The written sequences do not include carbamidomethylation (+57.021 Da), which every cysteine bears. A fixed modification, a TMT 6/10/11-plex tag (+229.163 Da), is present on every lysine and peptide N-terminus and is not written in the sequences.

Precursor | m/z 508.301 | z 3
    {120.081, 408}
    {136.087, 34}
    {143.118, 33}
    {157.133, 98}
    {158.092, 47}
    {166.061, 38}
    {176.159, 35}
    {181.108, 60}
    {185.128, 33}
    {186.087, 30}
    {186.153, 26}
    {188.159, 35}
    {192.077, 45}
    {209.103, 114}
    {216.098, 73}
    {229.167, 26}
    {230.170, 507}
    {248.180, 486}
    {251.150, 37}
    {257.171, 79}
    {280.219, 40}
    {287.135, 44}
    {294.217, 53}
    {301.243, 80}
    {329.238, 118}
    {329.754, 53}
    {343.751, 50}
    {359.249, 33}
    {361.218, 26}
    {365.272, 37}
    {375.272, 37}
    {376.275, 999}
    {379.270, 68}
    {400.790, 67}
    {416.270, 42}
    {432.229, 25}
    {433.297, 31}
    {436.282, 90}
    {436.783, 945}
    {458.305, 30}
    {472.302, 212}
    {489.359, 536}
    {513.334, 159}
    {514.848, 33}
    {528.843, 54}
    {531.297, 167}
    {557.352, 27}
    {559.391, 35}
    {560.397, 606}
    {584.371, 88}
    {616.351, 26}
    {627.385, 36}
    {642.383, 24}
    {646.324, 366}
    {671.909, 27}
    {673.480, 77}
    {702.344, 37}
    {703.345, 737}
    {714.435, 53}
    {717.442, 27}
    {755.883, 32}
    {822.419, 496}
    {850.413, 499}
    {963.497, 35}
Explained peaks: y(1) +K 376.275 | y(2) +I 489.359 | y(3) +A 560.397 | y(4) +I 673.480 | b(1) +V 329.238 | b(2) +S 416.270 | b(3) +D 531.297 | b(4) +D 646.324 | b(5) +G 703.345 | b(6) +F 850.413 | b(7) +I 963.497 | y(1)-NH3 359.249 | a(1) 301.243 | a(6) 822.419 | int IA-CO 157.133 | int IA 185.128 | immonium F 120.081 | cleaved tag 230.170
ID: VSDDGFIAIK [0.99]
Molecular formula: C64[13C]8H117N13[15N]2O20 | Cleavages seen: 9 of 9 | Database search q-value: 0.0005 | From protein: Proline dehydrogenase 1, mitochondrial (PRODH, O43272) | Taxon: Homo sapiens | Precursor neutral mass: 1521.881 Da | Stretches of unproven order: none

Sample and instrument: Source organism: Homo sapiens. The sample: material: lung tissue; clinical group: never-smoker lung adenocarcinoma without EGFR or ALK alteration; extract: tryptic peptides, high-pH reversed-phase fraction, global proteome; fraction: 21. The digestion used trypsin. Note that the data were acquired on Q Exactive with HCD fragmentation.